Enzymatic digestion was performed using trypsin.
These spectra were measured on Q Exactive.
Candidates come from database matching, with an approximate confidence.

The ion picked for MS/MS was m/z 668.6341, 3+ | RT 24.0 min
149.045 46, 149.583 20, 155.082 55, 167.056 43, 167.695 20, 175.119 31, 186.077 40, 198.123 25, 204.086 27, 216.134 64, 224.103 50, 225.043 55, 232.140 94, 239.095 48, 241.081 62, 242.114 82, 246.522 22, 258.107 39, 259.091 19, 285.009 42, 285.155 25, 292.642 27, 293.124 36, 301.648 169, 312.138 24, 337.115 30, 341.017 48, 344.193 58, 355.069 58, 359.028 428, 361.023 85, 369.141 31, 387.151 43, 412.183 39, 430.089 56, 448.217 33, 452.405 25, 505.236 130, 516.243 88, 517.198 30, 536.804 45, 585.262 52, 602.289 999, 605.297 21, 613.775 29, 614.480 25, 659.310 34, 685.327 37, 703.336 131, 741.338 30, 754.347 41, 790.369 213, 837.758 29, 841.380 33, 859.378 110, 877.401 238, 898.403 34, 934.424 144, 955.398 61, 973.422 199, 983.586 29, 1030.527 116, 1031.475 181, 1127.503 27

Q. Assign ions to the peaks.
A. {"y1": 175.119, "y2": 232.140, "y4": 448.217, "y5": 505.236, "y7": 703.336, "y8": 790.369, "y9": 877.401, "y10": 934.424, "y11": 1031.475, "y11^2": 516.243, "b2": 216.134, "b3": 344.193, "b7": 859.378, "b8": 973.422, "b10": 1127.503, "y7-18": 685.327, "b2-18": 198.123, "int(PG)": 155.082, "int(PGS-18)": 224.103, "int(EE-18)": 241.081, "int(PGS)": 242.114, "int(QE)": 258.107, "int(EE)": 259.091, "int(QEE-18)": 369.141, "int(QEE)": 387.151}

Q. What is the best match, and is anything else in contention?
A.
1. SKQEEEQNPGSSTPGSEGR (almost certain, 99%)

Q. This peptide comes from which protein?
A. AtTam37 zinc finger domain-containing protein (LOC112280408, A0A2K1LAM4, Physcomitrium patens), residues 374 to 392.

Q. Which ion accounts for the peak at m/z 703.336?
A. Peak at m/z 703.336, assigned y7: the last 7 residues (TPGSEGR), charge 1+.

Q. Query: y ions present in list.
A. y1, y2, y4, y5, y7, y8, y9, y10 and y11.

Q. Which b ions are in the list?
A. b2, b3, b7, b8 and b10.